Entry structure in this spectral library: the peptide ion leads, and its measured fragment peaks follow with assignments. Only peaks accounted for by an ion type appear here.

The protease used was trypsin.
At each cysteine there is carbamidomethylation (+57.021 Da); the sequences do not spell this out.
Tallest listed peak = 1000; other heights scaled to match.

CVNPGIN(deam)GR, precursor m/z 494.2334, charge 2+
MZ=86.099|INT=45 = imm. L/I
MZ=133.040|INT=94 = a1
MZ=212.100|INT=33 = int(NP)
MZ=232.107|INT=632 = a2
MZ=232.136|INT=344 = y2
MZ=260.103|INT=313 = b2
MZ=329.156|INT=25 = y3-H2O
MZ=330.139|INT=75 = y3-NH3
MZ=347.168|INT=204 = y3
MZ=374.147|INT=255 = b3
MZ=383.190|INT=46 = int(PGIN(deam))
MZ=460.249|INT=57 = y4
MZ=517.265|INT=128 = y5
MZ=614.321|INT=1000 = y6
MZ=624.273|INT=24 = b6-NH3
MZ=641.295|INT=133 = b6
MZ=711.342|INT=109 = y7-NH3
MZ=728.369|INT=856 = y7
Confidence in the match: very strong